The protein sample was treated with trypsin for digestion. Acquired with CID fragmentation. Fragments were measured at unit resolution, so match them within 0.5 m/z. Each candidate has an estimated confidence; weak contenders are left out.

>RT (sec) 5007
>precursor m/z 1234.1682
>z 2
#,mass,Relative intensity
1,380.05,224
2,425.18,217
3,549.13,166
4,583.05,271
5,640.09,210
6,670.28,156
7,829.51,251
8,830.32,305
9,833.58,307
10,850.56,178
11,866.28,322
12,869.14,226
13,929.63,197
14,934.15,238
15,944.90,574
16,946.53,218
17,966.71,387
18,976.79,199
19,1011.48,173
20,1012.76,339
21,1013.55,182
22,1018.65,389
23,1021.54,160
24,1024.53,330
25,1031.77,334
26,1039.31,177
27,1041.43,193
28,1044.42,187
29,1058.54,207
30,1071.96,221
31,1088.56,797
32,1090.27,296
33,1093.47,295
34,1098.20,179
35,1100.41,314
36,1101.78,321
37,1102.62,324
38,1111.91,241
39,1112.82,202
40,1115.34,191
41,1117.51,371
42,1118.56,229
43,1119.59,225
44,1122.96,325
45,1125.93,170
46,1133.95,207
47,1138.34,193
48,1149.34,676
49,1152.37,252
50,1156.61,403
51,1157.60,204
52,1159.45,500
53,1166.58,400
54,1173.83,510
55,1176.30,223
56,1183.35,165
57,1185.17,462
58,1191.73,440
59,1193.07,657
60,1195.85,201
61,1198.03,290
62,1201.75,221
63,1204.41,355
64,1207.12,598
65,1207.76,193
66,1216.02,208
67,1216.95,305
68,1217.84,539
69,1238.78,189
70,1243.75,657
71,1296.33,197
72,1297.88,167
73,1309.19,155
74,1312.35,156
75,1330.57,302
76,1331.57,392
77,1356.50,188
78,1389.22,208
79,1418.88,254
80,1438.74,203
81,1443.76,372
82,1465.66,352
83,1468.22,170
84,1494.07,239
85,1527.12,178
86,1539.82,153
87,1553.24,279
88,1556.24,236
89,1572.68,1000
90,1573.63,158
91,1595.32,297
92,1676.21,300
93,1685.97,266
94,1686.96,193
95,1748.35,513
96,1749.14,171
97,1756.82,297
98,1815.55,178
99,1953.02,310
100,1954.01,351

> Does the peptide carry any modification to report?
No, none.

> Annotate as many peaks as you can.
833.58	y8
946.53	y9
1012.76	y20(2+)
1024.53	b11
1156.61	y11
1157.60	y11 M+1
1243.75	y12
1330.57	y13
1443.76	y14
1572.68	y15
1573.63	y15 M+1
1685.97	y16
1686.96	y16 M+1
1756.82	y17
1953.02	y19
1954.01	y19 M+1

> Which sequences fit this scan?
  GDGTLAPVAIELSSPLIQGDLTTAK 0.99

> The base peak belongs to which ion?
m/z: 1572.68 | Ion: y15 | Description: the last 15 residues (ELSSPLIQGDLTTAK), charge 1+